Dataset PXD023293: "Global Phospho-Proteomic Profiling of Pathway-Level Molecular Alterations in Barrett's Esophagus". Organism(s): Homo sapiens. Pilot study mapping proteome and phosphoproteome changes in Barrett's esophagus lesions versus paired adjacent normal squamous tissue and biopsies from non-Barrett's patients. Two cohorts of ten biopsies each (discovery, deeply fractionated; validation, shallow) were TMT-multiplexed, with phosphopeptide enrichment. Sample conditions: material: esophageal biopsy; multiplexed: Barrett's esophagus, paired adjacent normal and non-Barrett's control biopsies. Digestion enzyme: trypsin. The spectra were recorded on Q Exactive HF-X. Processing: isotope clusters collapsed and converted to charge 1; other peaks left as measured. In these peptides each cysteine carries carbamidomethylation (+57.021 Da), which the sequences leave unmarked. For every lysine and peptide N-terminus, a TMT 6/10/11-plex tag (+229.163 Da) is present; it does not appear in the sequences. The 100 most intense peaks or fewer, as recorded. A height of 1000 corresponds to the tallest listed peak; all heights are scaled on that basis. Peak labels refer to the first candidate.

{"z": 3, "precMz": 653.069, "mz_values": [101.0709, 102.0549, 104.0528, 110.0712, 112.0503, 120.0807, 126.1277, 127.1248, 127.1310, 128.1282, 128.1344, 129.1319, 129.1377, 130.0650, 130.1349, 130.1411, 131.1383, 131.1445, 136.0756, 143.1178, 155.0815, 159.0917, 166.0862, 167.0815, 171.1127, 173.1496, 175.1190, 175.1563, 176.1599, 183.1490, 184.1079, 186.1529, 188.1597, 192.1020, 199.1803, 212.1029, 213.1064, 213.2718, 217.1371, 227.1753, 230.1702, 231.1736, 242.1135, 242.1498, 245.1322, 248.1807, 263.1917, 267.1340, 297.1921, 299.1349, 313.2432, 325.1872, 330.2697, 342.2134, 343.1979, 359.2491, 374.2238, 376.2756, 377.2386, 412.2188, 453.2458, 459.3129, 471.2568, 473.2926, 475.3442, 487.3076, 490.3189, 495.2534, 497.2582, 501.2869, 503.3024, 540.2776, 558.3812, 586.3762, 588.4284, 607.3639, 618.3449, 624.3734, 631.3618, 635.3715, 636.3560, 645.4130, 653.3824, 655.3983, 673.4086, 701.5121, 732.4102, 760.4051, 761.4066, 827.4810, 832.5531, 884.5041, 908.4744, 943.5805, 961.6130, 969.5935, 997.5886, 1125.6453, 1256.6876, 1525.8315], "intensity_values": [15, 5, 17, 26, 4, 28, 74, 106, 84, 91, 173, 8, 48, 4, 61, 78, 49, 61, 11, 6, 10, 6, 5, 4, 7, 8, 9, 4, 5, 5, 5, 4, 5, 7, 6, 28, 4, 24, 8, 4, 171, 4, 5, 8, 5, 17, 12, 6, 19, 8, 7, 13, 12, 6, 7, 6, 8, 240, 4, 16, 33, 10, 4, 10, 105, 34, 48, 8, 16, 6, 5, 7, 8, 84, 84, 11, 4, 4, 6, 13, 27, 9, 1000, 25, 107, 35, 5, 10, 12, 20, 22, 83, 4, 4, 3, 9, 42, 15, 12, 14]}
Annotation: y_1 376.2756, y_2 475.3442, y_3 588.4284, y_4 701.5121, y_5 832.5531, b_2 374.2238, b_3 487.3076, b_4 586.3762, b_5 673.4086, b_7 827.4810, b_8 884.5041, b_9 997.5886, b_10 1125.6453, b_11 1256.6876, y_1-NH3 359.2491, y_6-NH3 943.5805, b_5-H2O 655.3983, a_3 459.3129, a_4 558.3812, a_5 645.4130, a_9 969.5935, GL-CO internal 143.1178, PG internal 155.0815, GL internal 171.1127, LL-CO internal 199.1803, PGG internal 212.1029, ML-CO internal 217.1371, LL internal 227.1753, SPG internal 242.1135, LQ internal 242.1498, ML internal 245.1322, SPGG internal 299.1349, PGGL internal 325.1872, PGGLQ internal 453.2458, immonium Q 101.0709, immonium M 104.0528, whole tag 230.1702, reporter 126.1277, reporter 127.1248, reporter 127.1310, reporter 128.1282, reporter 128.1344, reporter 129.1319, reporter 129.1377, reporter 130.1349, reporter 130.1411, reporter 131.1383, reporter 131.1445, PGG internal M+1 213.1064, whole tag M+1 231.1736
ID: GSLVSPGGLQMLLVK (confidence 0.99)
Mods: only the fixed ones; Formula: C83[13C]8H159N19[15N]2O23S; Calculated monoisotopic mass: 1956.1847 Da; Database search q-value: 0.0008; Observed mass: 1956.185 Da